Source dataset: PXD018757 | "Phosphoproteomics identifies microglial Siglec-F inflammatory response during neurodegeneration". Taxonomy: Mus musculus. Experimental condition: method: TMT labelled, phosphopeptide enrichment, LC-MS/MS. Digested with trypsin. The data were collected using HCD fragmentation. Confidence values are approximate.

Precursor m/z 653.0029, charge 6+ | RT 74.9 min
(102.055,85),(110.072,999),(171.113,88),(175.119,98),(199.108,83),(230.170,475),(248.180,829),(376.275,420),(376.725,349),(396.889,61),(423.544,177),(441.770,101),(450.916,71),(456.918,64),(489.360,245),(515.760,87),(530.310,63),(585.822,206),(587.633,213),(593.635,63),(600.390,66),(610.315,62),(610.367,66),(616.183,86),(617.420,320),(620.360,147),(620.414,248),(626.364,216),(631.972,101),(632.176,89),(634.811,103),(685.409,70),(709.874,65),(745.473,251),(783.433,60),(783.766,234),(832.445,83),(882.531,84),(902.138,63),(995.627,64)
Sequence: unknown
Neutral mass: 3911.974 Da